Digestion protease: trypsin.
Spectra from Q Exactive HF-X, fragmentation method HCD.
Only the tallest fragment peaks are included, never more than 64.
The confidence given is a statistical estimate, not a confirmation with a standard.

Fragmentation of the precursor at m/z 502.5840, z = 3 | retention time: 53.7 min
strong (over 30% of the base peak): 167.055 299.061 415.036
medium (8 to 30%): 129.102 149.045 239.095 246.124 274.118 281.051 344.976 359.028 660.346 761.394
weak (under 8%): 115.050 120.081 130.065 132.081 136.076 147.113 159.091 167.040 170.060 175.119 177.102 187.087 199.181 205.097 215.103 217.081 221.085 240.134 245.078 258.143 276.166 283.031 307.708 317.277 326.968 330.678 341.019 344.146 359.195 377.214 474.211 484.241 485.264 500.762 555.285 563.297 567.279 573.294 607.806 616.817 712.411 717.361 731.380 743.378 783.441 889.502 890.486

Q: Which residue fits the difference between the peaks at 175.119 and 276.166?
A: gap=101.047; residue=threonine (T); residue mass=101.048

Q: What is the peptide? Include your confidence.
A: SWVDEKTPWTTR (confidence 0.98)

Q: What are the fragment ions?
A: 175.119 y_1; 276.166 y_2; 377.214 y_3; 563.297 y_4; 660.346 y_5; 330.678 y_5²⁺; 761.394 y_6; 567.279 y_9²⁺; 616.817 y_10²⁺; 274.118 b_2; 743.378 y_6-H2O; 500.762 y_8-H2O²⁺; 607.806 y_10-H2O²⁺; 246.124 a_2; 159.091 immonium W

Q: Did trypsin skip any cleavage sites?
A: Missed cleavage count: 1; located after K6.

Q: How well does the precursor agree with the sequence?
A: Using the theoretical m/z of 502.5843, one obtains an error of -0.6 ppm.

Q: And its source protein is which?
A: Transcription initiation factor TFIID subunit 6 (Taf6, Q62311), residues 362 to 373.

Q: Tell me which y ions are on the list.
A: y1, y2, y3, y4, y5, y6, y9 and y10.